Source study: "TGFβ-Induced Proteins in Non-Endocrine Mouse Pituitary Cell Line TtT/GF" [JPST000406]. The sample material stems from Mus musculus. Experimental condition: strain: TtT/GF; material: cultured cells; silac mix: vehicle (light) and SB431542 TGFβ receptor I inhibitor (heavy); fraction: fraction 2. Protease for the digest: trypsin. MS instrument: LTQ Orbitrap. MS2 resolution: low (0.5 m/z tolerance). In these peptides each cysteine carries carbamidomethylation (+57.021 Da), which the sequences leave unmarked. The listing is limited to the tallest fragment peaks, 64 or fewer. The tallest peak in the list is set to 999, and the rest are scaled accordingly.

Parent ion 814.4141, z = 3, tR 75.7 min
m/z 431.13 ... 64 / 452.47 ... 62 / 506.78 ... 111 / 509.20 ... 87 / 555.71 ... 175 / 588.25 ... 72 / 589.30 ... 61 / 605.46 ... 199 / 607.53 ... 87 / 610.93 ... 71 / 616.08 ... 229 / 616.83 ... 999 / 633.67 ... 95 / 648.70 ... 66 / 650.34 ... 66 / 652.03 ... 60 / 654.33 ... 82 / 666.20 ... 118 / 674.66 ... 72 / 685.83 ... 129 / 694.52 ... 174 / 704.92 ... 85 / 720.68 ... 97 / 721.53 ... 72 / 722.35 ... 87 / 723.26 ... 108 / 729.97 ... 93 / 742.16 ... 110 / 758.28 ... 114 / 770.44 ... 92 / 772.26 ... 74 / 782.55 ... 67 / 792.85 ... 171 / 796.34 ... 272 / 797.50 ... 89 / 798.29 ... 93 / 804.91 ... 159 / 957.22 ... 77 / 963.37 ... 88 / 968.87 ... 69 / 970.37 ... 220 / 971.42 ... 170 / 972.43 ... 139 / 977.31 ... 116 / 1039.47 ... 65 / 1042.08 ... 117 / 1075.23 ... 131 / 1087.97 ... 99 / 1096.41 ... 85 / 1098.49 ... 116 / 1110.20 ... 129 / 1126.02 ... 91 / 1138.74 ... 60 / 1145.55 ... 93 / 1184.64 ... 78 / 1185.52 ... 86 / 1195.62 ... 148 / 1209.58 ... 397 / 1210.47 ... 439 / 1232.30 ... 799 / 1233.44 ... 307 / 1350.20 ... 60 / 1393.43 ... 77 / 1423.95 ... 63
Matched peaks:
ion	m/z
y3 +YDK(+6)	431.13
y10	1232.30
y10++	616.83
y11++ +V	666.20
y12++ +I	723.26
y16++	977.31
y17+++ +E	694.52
y18++ +L	1098.49
b9	1110.20
b9++	555.71
b10 +V	1209.58
b10++	605.46
b13++ +PDY	792.85
y10 isotope	1233.44
Likeliest peptide: MDLEK(+6)PNYIVPDYMPVVYDK(+6)
Match probability: 98%
Not ruled out: n/a
Calculated monoisotopic mass: 2440.2097 Da
Explained intensity: 42%
Species: Mus musculus
Precursor neutral mass: 2440.220 Da
Order not fixed by the main ion series: M1-D2, K5-Y8, P11-Y13, M14-V17, Y18-K20